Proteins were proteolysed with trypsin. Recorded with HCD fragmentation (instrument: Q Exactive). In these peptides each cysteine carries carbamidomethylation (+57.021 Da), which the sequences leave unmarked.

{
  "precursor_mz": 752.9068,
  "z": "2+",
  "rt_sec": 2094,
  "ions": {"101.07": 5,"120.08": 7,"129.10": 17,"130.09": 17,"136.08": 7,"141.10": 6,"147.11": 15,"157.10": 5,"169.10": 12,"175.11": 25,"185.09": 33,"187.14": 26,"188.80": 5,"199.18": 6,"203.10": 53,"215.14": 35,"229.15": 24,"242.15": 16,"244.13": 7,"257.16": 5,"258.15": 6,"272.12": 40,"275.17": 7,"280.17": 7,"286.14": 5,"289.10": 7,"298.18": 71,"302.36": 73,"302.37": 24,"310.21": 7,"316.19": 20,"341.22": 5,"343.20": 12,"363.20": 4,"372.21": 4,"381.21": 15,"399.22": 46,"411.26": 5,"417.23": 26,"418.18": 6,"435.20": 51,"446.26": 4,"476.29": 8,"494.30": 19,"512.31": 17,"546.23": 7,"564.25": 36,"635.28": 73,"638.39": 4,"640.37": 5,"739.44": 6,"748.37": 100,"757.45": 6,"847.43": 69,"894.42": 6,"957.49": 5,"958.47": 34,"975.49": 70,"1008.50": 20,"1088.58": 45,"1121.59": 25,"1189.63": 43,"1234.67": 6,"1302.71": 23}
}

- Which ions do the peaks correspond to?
  147.11: y1 +K
275.17: y2 +Q
435.20: y3 +C
564.25: y4 +E
635.28: y5 +A
748.37: y6 +I
847.43: y7 +V
975.49: y8 +Q
1088.58: y9 +L
1189.63: y10 +T
1302.71: y11 +L
203.10: b2 +TT
316.19: b3 +L
417.23: b4 +T
757.45: b7 +LQV
129.10: y1-H2O
130.09: y1-NH3
257.16: y2-H2O
258.15: y2-NH3
418.18: y3-NH3
546.23: y4-H2O
957.49: y8-H2O
958.47: y8-NH3
185.09: b2-H2O
298.18: b3-H2O
399.22: b4-H2O
512.31: b5-H2O
640.37: b6-H2O
739.44: b7-H2O
175.11: a2
187.14: TL-CO internal
215.14: TL internal
242.15: LQ internal
289.10: CQ internal
341.22: LQV internal
343.20: TLQ internal
101.07: Imm-Q

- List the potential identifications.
  TTLTLQVIAECQK
ID confidence: 99%

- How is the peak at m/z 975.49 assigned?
  m/z 975.49 corresponds to y8, i.e. the last 8 residues (QVIAECQK), charge 1+.